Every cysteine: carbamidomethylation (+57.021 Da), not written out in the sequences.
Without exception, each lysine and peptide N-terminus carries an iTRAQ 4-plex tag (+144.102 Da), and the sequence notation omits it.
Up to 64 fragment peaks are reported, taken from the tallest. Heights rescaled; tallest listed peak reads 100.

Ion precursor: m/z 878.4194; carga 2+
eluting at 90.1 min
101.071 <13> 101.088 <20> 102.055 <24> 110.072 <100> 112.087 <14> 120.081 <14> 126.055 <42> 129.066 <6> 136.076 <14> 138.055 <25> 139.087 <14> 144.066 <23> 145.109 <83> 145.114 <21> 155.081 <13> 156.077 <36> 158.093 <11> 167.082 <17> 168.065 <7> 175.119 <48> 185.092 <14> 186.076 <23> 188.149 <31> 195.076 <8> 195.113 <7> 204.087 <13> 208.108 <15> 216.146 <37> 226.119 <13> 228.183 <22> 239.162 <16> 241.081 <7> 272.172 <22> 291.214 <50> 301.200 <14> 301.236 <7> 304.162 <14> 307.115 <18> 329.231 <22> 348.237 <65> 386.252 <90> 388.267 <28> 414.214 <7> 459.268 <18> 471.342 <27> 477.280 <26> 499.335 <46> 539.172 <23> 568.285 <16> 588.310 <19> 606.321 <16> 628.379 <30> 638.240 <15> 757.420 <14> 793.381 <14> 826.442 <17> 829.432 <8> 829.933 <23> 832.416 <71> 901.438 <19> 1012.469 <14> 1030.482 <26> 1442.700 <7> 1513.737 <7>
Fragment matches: 102.055 (immonium E) | 145.109 (cleaved tag) | 188.149 (a1) | 216.146 (b1) | 291.214 (y1) | 301.236 (a2) | 329.231 (b2) | 348.237 (y2) | 386.252 (b3) | 459.268 (y3-H2O) | 471.342 (a4) | 477.280 (y3) | 499.335 (b4) | 539.172 (internal LEES[+79.9663]) | 588.310 (y4-H2O) | 606.321 (y4) | 628.379 (b5) | 757.420 (b6) | 826.442 (b7-H3PO4) | 829.432 (precursor-H3PO4²⁺) | 832.416 (y6) | 901.438 (y7-H3PO4) | 1030.482 (y8-H3PO4) | 1442.700 (y12-H3PO4)
Putative peptide: ALGLEES[+79.9663]PEEEGK (99%)
Modified residues: phosphorylation on S7
Backbone bonds with an ion: 11 of 12
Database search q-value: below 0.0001
Protein match: Microtubule-associated protein 1A (Map1a, Q9QYR6)
Organism: Mus musculus
Precursor neutral mass: 1754.824 Da

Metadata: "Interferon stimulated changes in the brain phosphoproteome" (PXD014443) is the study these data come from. The specimen is from Mus musculus. Sample details: material: primary astrocytes; extract: singly phosphorylated peptides; fraction: 2. Digested with trypsin. The mass spectrometer used for acquisition was Q Exactive.